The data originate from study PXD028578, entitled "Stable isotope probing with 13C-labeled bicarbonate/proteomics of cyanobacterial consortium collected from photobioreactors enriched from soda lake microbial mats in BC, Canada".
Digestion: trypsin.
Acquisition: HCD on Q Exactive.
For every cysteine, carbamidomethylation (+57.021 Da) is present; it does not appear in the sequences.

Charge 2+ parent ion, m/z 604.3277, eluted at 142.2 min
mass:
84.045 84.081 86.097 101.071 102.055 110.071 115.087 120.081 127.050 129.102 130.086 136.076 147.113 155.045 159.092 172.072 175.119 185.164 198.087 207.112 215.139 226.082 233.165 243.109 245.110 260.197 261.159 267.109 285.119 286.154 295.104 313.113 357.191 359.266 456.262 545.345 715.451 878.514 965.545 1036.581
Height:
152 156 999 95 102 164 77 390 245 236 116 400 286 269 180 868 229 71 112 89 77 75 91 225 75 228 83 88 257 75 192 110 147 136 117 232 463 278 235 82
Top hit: GNASYGIWVLK
Confidence: confident, 99%
Modified residues: none; Calculated mass: 1206.6397 Da; Mass error: +0.9 ppm; Cleavages seen: 8 of 10; Cleavage: one end was not made by the enzyme
Ions assigned: 84.081 = immonium K-NH3, 86.097 = immonium L/I, 129.102 = y1-H2O, 130.086 = y1-NH3, 136.076 = immonium Y, 147.113 = y1, 155.045 = b2-NH3, 159.092 = immonium W, 172.072 = b2, 226.082 = b3-NH3, 243.109 = b3, 260.197 = y2, 286.154 = WV internal, 313.113 = b4-NH3, 357.191 = GIW internal, 359.266 = y3, 456.262 = GIWV internal, 545.345 = y4, 715.451 = y6, 878.514 = y7, 965.545 = y8, 1036.581 = y9